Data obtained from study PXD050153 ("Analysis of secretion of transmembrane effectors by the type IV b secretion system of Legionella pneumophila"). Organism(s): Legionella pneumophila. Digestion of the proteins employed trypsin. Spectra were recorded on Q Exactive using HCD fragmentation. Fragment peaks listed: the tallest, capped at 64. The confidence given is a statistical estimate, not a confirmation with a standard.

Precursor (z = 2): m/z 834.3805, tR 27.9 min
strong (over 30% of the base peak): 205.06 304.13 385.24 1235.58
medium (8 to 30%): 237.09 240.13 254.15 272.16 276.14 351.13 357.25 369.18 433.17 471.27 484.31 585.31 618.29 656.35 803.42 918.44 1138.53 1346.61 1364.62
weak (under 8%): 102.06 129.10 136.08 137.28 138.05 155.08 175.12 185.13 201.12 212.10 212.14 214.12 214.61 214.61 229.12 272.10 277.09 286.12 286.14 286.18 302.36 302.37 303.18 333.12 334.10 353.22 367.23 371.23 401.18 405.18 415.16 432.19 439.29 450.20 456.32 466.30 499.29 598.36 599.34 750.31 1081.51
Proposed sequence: M(ox)GVEPGYDFANPAGAR 99%
Monoisotopic mass: 1666.7410 Da; Precursor error: +3.3 ppm; Backbone bonds with an ion: 12 of 15; Order not fixed by the main ion series: M1-G2, P12-A13, G14-A15
Identified fragments:
175.12  y1
303.18  y3
471.27  y5
585.31  y6
656.35  y7
803.42  y8
918.44  y9
1081.51  y10
1138.53  y11
1235.58  y12
618.29  y12++
1364.62  y13
205.06  b2
304.13  b3
433.17  b4
750.31  b7
1346.61  y13-H2O
240.13  b3-CH4SO
286.12  b3-H2O
369.18  b4-CH4SO
415.16  b4-H2O
276.14  a3
405.18  a4
155.08  internal-PG
201.12  internal-VE-CO
212.10  internal-NP
229.12  internal-VE
286.14  internal-GVE
102.06  imm. E
136.08  imm. Y